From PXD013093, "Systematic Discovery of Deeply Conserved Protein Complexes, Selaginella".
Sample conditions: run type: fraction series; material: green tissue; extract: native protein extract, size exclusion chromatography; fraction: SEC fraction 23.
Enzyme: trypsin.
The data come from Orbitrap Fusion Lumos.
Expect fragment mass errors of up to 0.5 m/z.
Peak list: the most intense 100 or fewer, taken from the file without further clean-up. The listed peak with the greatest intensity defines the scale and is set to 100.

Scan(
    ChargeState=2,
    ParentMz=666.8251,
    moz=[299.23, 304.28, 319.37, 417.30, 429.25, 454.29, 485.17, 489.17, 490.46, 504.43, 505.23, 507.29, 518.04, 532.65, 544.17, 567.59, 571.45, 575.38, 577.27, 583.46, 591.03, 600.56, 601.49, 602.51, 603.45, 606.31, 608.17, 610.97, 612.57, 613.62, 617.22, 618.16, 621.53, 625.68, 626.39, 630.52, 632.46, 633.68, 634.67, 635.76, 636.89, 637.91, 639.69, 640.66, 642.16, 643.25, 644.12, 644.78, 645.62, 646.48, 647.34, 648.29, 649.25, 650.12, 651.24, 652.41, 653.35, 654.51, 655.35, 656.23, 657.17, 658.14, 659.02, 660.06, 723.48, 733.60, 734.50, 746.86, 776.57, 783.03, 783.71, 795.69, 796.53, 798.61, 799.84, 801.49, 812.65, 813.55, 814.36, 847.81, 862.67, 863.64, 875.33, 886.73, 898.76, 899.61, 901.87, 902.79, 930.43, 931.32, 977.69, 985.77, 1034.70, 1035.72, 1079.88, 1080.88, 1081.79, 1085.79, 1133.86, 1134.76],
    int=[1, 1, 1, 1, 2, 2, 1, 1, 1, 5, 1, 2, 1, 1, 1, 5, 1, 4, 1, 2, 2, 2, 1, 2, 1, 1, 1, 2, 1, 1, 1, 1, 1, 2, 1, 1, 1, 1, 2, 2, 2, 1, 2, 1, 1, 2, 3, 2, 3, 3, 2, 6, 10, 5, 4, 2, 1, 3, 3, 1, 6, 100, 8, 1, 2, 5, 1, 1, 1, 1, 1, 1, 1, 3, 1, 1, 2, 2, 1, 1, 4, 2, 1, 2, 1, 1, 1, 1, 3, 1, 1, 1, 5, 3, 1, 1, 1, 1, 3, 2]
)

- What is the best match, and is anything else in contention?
  QAVGDESAASLER - 99%

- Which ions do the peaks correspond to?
  b5-NH3 at 454.29; y4 at 504.43; y4+i at 505.23; y11^2 at 567.59; y5 at 575.38; b6 at 600.56; b6+i at 601.49; y6 at 646.48; y6+i at 647.34; precursor-H2O^2 at 658.14; y7 at 733.60; y7+i at 734.50; b9-NH3 at 812.65; y8 at 862.67; y8+i at 863.64; y10 at 1034.70; y10+i at 1035.72; y11 at 1133.86; y11+i at 1134.76

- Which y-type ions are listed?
  y4, y5, y6, y7, y8, y10 and y11.

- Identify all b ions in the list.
  b6.